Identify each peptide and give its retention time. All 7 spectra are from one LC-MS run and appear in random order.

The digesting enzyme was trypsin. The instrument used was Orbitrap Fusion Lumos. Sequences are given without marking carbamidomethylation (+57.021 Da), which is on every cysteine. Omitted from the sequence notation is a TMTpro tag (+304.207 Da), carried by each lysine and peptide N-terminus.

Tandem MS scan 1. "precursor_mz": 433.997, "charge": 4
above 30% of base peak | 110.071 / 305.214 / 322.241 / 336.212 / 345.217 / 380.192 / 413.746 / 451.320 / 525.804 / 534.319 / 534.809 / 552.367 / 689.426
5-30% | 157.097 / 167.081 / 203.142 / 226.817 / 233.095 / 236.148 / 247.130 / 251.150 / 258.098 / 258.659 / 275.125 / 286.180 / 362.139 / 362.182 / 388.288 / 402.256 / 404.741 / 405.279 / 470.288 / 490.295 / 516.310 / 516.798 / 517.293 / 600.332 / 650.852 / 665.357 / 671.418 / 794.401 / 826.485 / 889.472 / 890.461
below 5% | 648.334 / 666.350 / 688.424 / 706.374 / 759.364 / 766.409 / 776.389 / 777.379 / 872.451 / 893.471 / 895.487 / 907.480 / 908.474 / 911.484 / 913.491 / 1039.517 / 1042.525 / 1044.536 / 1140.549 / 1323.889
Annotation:
m/z 451.32: y(1)+ +K
m/z 552.37: y(2)+ +T
m/z 689.43: y(3)+ +H
m/z 345.22: y(3)++
m/z 826.49: y(4)+ +H
m/z 413.75: y(4)++
m/z 470.29: y(5)++ +I
m/z 534.81: y(6)++ +E
m/z 600.33: y(7)++ +M
m/z 650.85: y(8)++ +T
m/z 534.32: b(2)+ +QT
m/z 665.36: b(3)+ +M
m/z 794.40: b(4)+ +E
m/z 907.48: b(5)+ +I
m/z 671.42: y(3)-H2O+
m/z 336.21: y(3)-H2O++
m/z 404.74: y(4)-H2O++
m/z 525.80: y(6)-H2O++
m/z 516.31: b(2)-H2O+
m/z 517.29: b(2)-NH3+
m/z 648.33: b(3)-NH3+
m/z 776.39: b(4)-H2O+
m/z 777.38: b(4)-NH3+
m/z 889.47: b(5)-H2O+
m/z 890.46: b(5)-NH3+
m/z 405.28: a(1)+
m/z 766.41: a(4)+
m/z 233.10: int TM
m/z 247.13: int HH-CO
m/z 251.15: int IH
m/z 275.13: int HH
m/z 362.14: int TME
m/z 362.18: int EIH-H2O
m/z 380.19: int EIH
m/z 110.07: immonium H
m/z 305.21: whole tag
Candidate peptides:
#1 QTMEIHHTK, probability 0.99
tR = 34.4 min

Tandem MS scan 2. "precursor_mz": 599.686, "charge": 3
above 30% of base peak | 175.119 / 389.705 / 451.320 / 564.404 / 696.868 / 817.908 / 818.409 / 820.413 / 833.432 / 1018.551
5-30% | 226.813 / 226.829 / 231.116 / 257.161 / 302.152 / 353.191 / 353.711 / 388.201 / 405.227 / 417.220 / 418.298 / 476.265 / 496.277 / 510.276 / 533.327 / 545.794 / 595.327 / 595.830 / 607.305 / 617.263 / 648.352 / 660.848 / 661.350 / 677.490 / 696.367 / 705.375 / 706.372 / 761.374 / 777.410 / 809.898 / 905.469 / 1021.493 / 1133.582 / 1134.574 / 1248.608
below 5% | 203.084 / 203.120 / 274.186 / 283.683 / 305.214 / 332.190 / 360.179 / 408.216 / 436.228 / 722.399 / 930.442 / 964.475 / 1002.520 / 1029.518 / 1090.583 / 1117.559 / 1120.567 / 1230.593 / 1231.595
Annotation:
m/z 451.32: y(1)+ +K
m/z 564.40: y(2)+ +L
m/z 677.49: y(3)+ +I
m/z 418.30: b(1)+ +I
m/z 533.33: b(2)+ +D
m/z 648.35: b(3)+ +D
m/z 705.38: b(4)+ +G
m/z 833.43: b(5)+ +Q
m/z 964.48: b(6)+ +M
m/z 1021.49: b(7)+ +G
m/z 1120.57: b(8)+ +V
m/z 305.21: whole tag
Candidate peptides:
#1 IDDGQMGVILK, probability 0.99
Another precursor seems to contribute: SRDDLQAVMAMVR, 3+, precursor 599.32. Ions: y(1)+ 175.12, y(2)+ 274.19, y(3)+ 405.23, y(4)+ 476.27, y(5)+ 607.31, y(6)+ 706.37, y(7)+ 777.41, y(8)+ 905.47, y(9)+ 1018.55, b(7)+ 1090.58, y(10)+ 1133.58, y(11)+ 1248.61
tR = 75.7 min

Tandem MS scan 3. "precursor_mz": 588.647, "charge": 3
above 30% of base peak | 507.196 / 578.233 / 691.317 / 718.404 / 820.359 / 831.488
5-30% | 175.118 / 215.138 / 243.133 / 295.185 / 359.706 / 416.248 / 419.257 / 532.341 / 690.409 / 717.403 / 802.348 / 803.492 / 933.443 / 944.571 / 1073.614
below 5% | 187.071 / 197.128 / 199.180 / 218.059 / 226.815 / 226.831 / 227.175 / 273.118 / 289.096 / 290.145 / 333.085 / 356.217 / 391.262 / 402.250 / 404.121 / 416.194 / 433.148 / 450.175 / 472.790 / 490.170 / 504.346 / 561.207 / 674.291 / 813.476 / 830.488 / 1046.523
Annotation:
m/z 175.12: y(1)+ +R
m/z 290.15: y(2)+ +D
m/z 450.18: y(3)+ +C
m/z 507.20: y(4)+ +G
m/z 578.23: y(5)+ +A
m/z 691.32: y(6)+ +L
m/z 820.36: y(7)+ +E
m/z 933.44: y(8)+ +L
m/z 1046.52: y(9)+ +I
m/z 419.26: b(1)+ +N
m/z 532.34: b(2)+ +I
m/z 718.40: b(4)+ +GE
m/z 831.49: b(5)+ +I
m/z 944.57: b(6)+ +L
m/z 1073.61: b(7)+ +E
m/z 273.12: y(2)-NH3+
m/z 433.15: y(3)-NH3+
m/z 490.17: y(4)-NH3+
m/z 561.21: y(5)-NH3+
m/z 674.29: y(6)-NH3+
m/z 802.35: y(7)-H2O+
m/z 813.48: b(5)-H2O+
m/z 391.26: a(1)+
m/z 504.35: a(2)+
m/z 690.41: a(4)+
m/z 803.49: a(5)+
m/z 187.07: int GE
m/z 199.18: int IL-CO
m/z 215.14: int EI-CO
m/z 218.06: int GC
m/z 227.18: int IL
m/z 243.13: int EI
m/z 289.10: int AGC
m/z 333.09: int GCD
m/z 356.22: int EIL
m/z 404.12: int AGCD
Candidate peptides:
#1 NIGEILELAGCDR, probability 0.99
tR = 85.6 min

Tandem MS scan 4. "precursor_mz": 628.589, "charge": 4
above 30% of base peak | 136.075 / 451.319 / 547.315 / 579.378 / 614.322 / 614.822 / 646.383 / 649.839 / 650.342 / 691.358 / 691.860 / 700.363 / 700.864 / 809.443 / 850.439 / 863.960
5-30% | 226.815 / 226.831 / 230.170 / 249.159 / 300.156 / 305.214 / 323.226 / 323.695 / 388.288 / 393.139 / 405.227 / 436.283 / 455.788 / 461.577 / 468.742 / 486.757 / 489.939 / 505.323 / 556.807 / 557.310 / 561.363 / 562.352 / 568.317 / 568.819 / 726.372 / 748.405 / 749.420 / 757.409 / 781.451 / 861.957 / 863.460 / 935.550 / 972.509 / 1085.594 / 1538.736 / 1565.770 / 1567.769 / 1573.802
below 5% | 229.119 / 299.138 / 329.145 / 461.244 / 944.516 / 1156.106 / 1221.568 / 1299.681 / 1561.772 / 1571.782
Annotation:
m/z 451.32: y(1)+ +K
m/z 579.38: y(2)+ +Q
m/z 935.55: y(5)+ +ENI
m/z 547.32: b(3)+ +GGQ
m/z 646.38: b(4)+ +V
m/z 809.44: b(5)+ +Y
m/z 972.51: b(6)+ +Y
m/z 1085.59: b(7)+ +L
m/z 561.36: y(2)-H2O+
m/z 562.35: y(2)-NH3+
m/z 781.45: a(5)+
m/z 944.52: a(6)+
m/z 329.15: int NDV
m/z 393.14: int YND
m/z 136.08: immonium Y
m/z 305.21: whole tag
Candidate peptides:
#1 GGQVYYLYNDVENIQK, probability 0.99
tR = 77.5 min

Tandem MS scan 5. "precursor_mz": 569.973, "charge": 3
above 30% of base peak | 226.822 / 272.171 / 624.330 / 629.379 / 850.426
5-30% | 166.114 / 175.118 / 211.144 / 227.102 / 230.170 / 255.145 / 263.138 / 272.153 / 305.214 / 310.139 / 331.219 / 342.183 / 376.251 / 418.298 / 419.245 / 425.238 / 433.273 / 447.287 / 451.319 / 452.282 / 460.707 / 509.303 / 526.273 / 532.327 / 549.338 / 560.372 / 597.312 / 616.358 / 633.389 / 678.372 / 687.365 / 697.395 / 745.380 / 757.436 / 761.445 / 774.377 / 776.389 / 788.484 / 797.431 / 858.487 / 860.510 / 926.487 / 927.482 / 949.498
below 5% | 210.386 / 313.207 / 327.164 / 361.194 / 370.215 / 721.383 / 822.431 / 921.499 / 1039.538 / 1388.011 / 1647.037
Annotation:
m/z 175.12: y(1)+ +R
m/z 419.25: y(3)+ +ML
m/z 532.33: y(4)+ +I
m/z 629.38: y(5)+ +P
m/z 757.44: y(6)+ +Q
m/z 858.49: y(7)+ +T
m/z 452.28: b(1)+ +F
m/z 509.30: b(2)+ +G
m/z 624.33: b(3)+ +D
m/z 721.38: b(4)+ +P
m/z 850.43: b(5)+ +E
m/z 822.43: a(5)+
m/z 327.16: int TQP
m/z 342.18: int PIM
m/z 305.21: whole tag
Candidate peptides:
#1 FGDPETQPIMLR, probability 0.99
tR = 72.1 min

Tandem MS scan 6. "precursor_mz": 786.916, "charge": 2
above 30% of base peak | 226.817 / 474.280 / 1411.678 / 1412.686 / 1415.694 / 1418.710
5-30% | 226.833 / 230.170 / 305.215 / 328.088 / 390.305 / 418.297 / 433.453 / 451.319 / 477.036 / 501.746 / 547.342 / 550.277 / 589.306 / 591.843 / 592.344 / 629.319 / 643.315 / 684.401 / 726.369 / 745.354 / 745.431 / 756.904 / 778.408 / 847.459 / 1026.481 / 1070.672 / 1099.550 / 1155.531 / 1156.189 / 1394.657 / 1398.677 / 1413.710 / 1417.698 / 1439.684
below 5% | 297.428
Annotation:
m/z 474.28: y(3)+ +WLR
m/z 589.31: y(4)+ +D
m/z 726.37: y(5)+ +H
m/z 1026.48: y(7)+ +HY
m/z 1155.53: y(8)+ +E
m/z 418.30: b(1)+ +I
m/z 547.34: b(2)+ +E
m/z 684.40: b(3)+ +H
m/z 847.46: b(4)+ +Y
m/z 1099.55: b(6)+ +HD
m/z 550.28: b(6)++
m/z 643.32: b(7)++ +W
m/z 390.31: a(1)+
m/z 778.41: parent-NH3++
m/z 305.22: whole tag
Candidate peptides:
#1 IEHYHDWLR, probability 0.99
tR = 55.3 min

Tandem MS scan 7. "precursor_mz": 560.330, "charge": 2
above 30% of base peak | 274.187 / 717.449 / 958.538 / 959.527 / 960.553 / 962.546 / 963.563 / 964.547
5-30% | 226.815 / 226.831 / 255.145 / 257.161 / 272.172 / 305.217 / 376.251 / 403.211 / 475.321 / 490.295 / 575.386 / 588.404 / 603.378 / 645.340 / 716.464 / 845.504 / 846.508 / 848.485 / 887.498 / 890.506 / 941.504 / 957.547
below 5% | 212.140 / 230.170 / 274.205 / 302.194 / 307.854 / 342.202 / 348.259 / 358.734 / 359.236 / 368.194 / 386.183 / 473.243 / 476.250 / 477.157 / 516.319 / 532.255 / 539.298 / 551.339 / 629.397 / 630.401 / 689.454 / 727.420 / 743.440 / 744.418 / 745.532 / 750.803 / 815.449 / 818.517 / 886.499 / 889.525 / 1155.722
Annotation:
m/z 272.17: y(2)+ +PR
m/z 403.21: y(3)+ +M
m/z 532.26: y(4)+ +E
m/z 645.34: y(5)+ +L
m/z 376.25: b(1)+ +A
m/z 475.32: b(2)+ +V
m/z 588.40: b(3)+ +L
m/z 717.45: b(4)+ +E
m/z 848.49: b(5)+ +M
m/z 255.15: y(2)-NH3+
m/z 386.18: y(3)-NH3+
m/z 348.26: a(1)+
m/z 689.45: a(4)+
m/z 305.22: whole tag
Candidate peptides:
#1 AVLEMPR, probability 0.99
Another precursor seems to contribute: ANILEVR, 2+, precursor 559.85. Ions: y(2)+ 274.19, b(2)+ 490.30, b(3)+ 603.38, y(5)+ 629.40, b(4)+ 716.46, y(6)+ 743.44, b(5)+ 845.50
tR = 59.5 min